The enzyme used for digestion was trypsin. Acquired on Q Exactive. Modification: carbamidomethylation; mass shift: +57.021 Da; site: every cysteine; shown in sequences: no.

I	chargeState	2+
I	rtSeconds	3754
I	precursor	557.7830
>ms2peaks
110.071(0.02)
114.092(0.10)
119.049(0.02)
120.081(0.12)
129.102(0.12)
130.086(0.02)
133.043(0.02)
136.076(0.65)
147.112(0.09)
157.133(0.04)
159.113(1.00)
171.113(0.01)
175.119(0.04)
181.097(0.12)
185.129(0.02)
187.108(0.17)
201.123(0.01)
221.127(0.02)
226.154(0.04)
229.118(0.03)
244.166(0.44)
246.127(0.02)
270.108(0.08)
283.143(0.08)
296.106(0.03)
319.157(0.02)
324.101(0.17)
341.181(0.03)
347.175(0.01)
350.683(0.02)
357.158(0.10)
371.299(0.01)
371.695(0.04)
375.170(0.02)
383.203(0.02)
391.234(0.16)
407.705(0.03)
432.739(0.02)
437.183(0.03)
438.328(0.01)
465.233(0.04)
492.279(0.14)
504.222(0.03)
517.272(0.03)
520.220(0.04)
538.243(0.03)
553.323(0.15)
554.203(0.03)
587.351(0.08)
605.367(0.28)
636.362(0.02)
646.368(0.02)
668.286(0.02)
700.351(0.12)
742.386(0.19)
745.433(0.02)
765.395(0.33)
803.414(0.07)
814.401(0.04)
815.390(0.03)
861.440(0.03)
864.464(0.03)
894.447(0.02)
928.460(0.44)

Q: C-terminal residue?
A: Lysine, written K.

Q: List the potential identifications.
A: SVYCITFPK [99%]

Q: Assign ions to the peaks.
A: 120.081 (immonium F), 129.102 (y1-H2O), 130.086 (y1-NH3), 133.043 (immonium C(cam)), 136.076 (immonium Y), 147.112 (y1), 159.113 (a2), 187.108 (b2), 226.154 (y2-H2O), 244.166 (y2), 296.106 (int. YC-CO), 324.101 (int. YC), 357.158 (int. CIT-H2O), 375.170 (int. CIT), 383.203 (y6^2+), 391.234 (y3), 437.183 (int. YCI), 492.279 (y4), 587.351 (y5-H2O), 605.367 (y5), 765.395 (y6), 928.460 (y7)

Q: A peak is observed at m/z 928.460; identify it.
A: What appears at m/z 928.460 is y7, namely the last 7 residues (YCITFPK), charge 1+.

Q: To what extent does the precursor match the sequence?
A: That is an error of -1.3 ppm, since the calculated m/z is 557.7837.

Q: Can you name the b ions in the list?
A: b2.